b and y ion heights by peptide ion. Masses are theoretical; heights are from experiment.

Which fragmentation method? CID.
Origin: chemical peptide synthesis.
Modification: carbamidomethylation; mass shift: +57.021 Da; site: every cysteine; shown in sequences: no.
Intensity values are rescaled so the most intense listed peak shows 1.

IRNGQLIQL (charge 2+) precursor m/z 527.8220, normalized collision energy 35
'260.160': 0.25 "y2"
'270.192': 0.04 "b2"
'341.703': 0.04 "b6++"
'373.245': 0.07 "y3"
'384.235': 0.10 "b3"
'398.245': 0.16 "b7++"
'441.257': 0.01 "b4"
'462.275': 1.00 "b8++"
'471.280': 0.08 "y8++"
'486.329': 0.04 "y4"
'569.315': 0.10 "b5"
'682.399': 0.25 "b6"
'785.452': 0.05 "y7"
'795.484': 0.88 "b7"
'923.542': 0.04 "b8"

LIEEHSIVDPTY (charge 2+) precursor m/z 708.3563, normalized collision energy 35
'283.129': 0.07 "y2"
'380.182': 0.47 "y3"
'495.209': 0.52 "y4"
'567.295': 0.02 "b10++"
'594.277': 0.08 "y5"
'595.272': 0.06 "y10++"
'617.819': 0.55 "b11++"
'622.320': 0.02 "b5"
'651.814': 0.04 "y11++"
'794.393': 0.02 "y7"
'822.436': 0.16 "b7"
'921.504': 1.00 "b8"
'1036.531': 1.00 "b9"
'1060.495': 0.02 "y9"
'1133.584': 0.03 "b10"
'1189.537': 0.05 "y10"
'1234.631': 0.05 "b11"

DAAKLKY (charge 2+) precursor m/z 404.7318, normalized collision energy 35
'182.081': 0.89 "y1"
'187.071': 0.49 "b2"
'258.108': 0.11 "b3"
'276.181': 0.04 "y4++"
'310.176': 0.15 "y2"
'311.700': 0.40 "y5++"
'314.195': 0.06 "b6++"
'347.218': 1.00 "y6++"
'386.203': 0.45 "b4"
'423.260': 0.23 "y3"
'499.287': 0.43 "b5"
'551.355': 0.38 "y4"
'622.392': 0.96 "y5"
'627.382': 0.64 "b6"
'693.429': 0.06 "y6"

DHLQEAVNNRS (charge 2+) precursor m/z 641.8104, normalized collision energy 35
'253.093': 0.50 "b2"
'262.151': 0.02 "y2"
'312.143': 0.01 "b5++"
'330.675': 0.02 "y6++"
'347.661': 0.13 "b6++"
'366.177': 0.47 "b3"
'376.194': 0.07 "y3"
'454.217': 0.03 "b8++"
'459.225': 0.02 "y8++"
'490.237': 0.41 "y4"
'494.236': 0.26 "b4"
'511.239': 0.02 "b9++"
'515.767': 0.03 "y9++"
'584.297': 0.48 "y10++"
'589.305': 0.77 "y5"
'623.278': 0.76 "b5"
'660.342': 0.41 "y6"
'694.315': 0.24 "b6"
'789.385': 0.64 "y7"
'793.384': 0.33 "b7"
'907.427': 0.08 "b8"
'917.444': 1.00 "y8"
'1021.470': 0.02 "b9"
'1030.528': 0.76 "y9"